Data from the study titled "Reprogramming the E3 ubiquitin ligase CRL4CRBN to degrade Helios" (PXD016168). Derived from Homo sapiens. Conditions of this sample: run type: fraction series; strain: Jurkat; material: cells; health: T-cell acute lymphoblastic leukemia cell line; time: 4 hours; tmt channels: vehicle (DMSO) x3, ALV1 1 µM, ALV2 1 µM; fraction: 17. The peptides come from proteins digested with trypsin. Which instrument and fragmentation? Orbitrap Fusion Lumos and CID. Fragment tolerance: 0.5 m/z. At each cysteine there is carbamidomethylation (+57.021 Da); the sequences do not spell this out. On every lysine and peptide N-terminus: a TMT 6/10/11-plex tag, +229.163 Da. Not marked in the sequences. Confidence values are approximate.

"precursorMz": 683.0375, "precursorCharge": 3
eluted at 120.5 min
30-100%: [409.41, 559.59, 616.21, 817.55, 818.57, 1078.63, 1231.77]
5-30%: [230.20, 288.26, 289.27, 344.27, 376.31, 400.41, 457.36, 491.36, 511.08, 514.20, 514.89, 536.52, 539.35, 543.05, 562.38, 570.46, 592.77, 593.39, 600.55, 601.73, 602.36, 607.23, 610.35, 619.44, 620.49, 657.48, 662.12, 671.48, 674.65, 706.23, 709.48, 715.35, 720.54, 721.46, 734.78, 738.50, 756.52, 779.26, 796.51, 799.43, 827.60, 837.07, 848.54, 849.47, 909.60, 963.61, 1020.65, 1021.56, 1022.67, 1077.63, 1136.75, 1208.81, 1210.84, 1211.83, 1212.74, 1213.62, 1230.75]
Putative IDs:
1) MVM(+15.99)IQDGPLPTGADK [toss-up]
2) M(+15.99)VMIQDGPLPTGADK [toss-up]
Protein match: Far upstream element-binding protein 3 (FUBP3, Q96I24)
Location: 196-210
Protein's organism: Homo sapiens
Measured neutral mass: 2046.091 Da
Fragment ions under the best match:
y1: 376.31
y6++: 409.41
y2: 491.36
b7++: 511.08
y9++: 543.05
b8++: 559.59
y3: 562.38
y10++: 600.55
y4-NH3: 602.36
b9++: 616.21
y4: 619.44
y4 isotope: 620.49
b11++: 715.35
y5 or b4: 720.54
b13++: 779.26
y6-H2O: 799.43
y6: 817.55
b14-H2O++: 827.60
b5: 848.54
b5 isotope: 849.47
b6: 963.61
b7: 1020.65
b9-NH3: 1213.62
b9: 1230.75